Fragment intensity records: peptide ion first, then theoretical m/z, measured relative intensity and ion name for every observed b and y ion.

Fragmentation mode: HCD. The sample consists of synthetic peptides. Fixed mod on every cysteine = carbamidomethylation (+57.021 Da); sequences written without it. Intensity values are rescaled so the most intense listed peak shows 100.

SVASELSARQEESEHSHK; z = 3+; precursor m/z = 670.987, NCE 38
> 147.113	22 [y1]
> 187.108	100 [b2]
> 258.145	25 [b3]
> 284.172	33 [y2]
> 371.204	23 [y3]
> 508.263	13 [y4]
> 712.829	27 [y12++]
> 769.371	30 [y13++]
> 833.893	16 [y14++]
> 877.409	45 [y15++]
> 912.927	83 [y16++]

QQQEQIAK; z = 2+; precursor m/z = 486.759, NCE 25
> 147.113	63 [y1]
> 218.150	100 [y2]
> 257.124	13 [b2]
> 331.234	22 [y3]
> 459.293	42 [y4]
> 588.335	71 [y5]
> 716.394	81 [y6]

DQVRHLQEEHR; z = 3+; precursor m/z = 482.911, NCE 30
> 156.593	1 [y2++]
> 175.119	41 [y1]
> 244.093	31 [b2]
> 285.635	1 [y4++]
> 312.178	46 [y2]
> 318.664	27 [b5++]
> 349.664	7 [y5++]
> 375.206	15 [b6++]
> 406.206	24 [y6++]
> 439.236	63 [b7++]
> 441.220	23 [y3]
> 474.736	9 [y7++]
> 499.262	26 [b4]
> 503.757	20 [b8++]
> 552.786	38 [y8++]
> 568.278	19 [b9++]
> 570.263	75 [y4]
> 602.321	100 [y9++]
> 636.321	87 [b5]
> 636.808	12 [b10++]
> 666.350	2 [y10++]
> 698.322	65 [y5]
> 749.405	22 [b6]
> 811.406	13 [y6]
> 877.464	3 [b7]
> 948.465	4 [y7]
> 1006.506	1 [b8]
> 1135.549	9 [b9]

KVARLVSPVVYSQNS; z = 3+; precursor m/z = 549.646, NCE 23
> 106.050	7 [y1]
> 220.093	36 [y2]
> 228.171	1 [b2]
> 334.234	2 [b6++]
> 348.151	4 [y3]
> 377.750	3 [b7++]
> 426.277	3 [b8++]
> 435.183	6 [y4]
> 475.811	31 [b9++]
> 525.345	100 [b10++]
> 598.247	5 [y5]
> 606.877	68 [b11++]
> 650.393	32 [b12++]
> 667.461	2 [b6]
> 697.315	1 [y6]
> 714.422	51 [b13++]
> 754.493	3 [b7]
> 771.444	9 [b14++]
> 950.615	3 [b9]
> 1049.683	5 [b10]